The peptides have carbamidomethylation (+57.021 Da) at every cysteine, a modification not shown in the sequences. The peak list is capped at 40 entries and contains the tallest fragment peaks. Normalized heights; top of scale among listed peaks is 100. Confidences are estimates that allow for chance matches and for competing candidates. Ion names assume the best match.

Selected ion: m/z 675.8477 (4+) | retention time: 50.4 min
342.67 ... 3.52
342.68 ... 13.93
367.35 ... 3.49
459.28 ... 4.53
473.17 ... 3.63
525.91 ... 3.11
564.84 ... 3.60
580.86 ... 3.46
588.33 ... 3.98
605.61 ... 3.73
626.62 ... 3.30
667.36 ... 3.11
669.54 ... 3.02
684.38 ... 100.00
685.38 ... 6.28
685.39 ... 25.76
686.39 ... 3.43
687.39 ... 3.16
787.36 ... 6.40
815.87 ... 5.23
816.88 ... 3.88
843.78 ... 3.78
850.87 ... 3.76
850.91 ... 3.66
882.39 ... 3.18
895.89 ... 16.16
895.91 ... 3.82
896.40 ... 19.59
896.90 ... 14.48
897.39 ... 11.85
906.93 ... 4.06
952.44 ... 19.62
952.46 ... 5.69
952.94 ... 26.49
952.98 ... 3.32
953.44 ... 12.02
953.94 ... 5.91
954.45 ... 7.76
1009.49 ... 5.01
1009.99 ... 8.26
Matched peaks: y6 (684.38) | y6 2+ (342.68) | b15 2+ (787.36) | b16 2+ (815.87) | b17 2+ (896.40) | b18 2+ (952.94) | y6 13C (685.38)
Ranked matches:
1. ASEVFHGRMAM(+15.99)LGVAGCLIPELLGR (55%)
2. ASEVFHGRM(+15.99)AMLGVAGCLIPELLGR (35%)
The site of the modification is ambiguous.

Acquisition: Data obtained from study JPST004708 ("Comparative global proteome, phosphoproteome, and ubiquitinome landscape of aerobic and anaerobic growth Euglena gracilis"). The material is from Euglena gracilis. Proteins were cut into peptides with trypsin. Expect fragment mass errors of up to 0.5 m/z.